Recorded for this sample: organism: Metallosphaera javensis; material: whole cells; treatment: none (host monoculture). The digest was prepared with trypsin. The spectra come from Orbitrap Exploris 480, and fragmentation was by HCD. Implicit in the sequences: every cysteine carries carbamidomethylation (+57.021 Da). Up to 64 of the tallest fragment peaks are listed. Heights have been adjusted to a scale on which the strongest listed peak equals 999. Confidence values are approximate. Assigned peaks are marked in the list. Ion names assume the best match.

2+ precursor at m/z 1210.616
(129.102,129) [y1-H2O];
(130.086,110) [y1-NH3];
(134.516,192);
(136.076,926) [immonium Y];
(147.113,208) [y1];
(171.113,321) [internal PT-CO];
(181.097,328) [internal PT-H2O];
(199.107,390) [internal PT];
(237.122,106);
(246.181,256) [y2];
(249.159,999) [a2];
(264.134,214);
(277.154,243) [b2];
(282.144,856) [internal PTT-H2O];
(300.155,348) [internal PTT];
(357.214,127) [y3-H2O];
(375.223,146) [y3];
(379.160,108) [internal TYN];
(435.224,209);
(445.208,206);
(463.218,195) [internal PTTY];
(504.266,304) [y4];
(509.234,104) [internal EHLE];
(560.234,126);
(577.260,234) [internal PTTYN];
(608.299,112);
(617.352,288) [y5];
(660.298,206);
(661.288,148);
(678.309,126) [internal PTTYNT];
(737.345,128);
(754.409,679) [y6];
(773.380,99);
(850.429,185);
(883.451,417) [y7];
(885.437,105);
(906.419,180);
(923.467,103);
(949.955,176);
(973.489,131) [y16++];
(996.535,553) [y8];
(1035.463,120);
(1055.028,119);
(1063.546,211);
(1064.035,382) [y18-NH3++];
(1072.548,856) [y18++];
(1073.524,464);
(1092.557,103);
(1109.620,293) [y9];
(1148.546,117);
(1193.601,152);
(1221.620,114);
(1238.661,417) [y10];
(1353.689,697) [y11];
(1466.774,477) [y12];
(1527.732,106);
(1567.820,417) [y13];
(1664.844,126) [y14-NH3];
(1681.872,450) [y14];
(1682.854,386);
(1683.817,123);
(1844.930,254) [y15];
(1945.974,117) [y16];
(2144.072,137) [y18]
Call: YIPTTYNTLDEILEHLEEVK
How sure: 0.99
PTMs: none | Intensity explained: 74% | Cleavages seen: 17 of 19 | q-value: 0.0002